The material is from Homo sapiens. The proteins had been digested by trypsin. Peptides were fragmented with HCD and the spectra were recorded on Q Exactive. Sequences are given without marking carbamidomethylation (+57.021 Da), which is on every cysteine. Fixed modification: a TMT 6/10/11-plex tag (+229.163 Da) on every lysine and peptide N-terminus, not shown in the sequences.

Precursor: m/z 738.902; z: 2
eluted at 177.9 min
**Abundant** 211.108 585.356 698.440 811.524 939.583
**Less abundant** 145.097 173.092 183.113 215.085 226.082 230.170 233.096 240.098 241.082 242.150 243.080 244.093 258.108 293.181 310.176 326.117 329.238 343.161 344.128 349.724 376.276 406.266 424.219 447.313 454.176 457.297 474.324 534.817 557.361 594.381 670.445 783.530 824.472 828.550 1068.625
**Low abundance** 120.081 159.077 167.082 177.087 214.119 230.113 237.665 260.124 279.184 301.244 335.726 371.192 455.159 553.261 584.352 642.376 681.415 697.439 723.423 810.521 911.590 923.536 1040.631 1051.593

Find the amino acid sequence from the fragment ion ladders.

Precursor m/z = 738.902, charge = 2+, neutral mass = 1475.789 Da.

b fragments, read from the N-terminus, starting with one proton (1.007):
b1 329.238: +328.231 = V with the terminal +229.16
b2 457.297: +128.059 = Q
b3 585.356: +128.059 = Q
b4 698.440: +113.084 = L/I
b5 811.524: +113.084 = L/I
b6 939.583: +128.059 = Q
b7 1068.625: +129.042 = E
The whole peptide (MH+ - H2O) lies 390.16 above the last b ion, matching residues left unassigned

So far the sequence reads VQQLLQE{390.16}, with masses in place of the unread parts. L stands for leucine or isoleucine, which have the same mass.

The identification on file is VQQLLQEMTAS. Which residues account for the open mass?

Gap 390.16 -> MTAS (390.157)
Whole peptide: calculated 1475.786 Da, measured 1475.789.

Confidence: confident
Fragment assignments: {"int TA-CO": 145.097, "y2-H2O": 159.077, "int TA": 173.092, "y2": 177.087, "int MT-H2O": 215.085, "int QE-CO": 230.113, "whole tag": 230.170, "int MT": 233.096, "int QE-H2O": 240.098, "int QL": 242.150, "int QE": 258.108, "y3-H2O": 260.124, "a1": 301.244, "b1": 329.238, "int LQE": 371.192, "b2": 457.297, "a3": 557.361, "b3": 585.356, "a4": 670.445, "b4-NH3": 681.415, "b4": 698.440, "a5": 783.530, "b5": 811.524, "a6": 911.590, "b6": 939.583, "a7": 1040.631, "b7-NH3": 1051.593, "b7": 1068.625}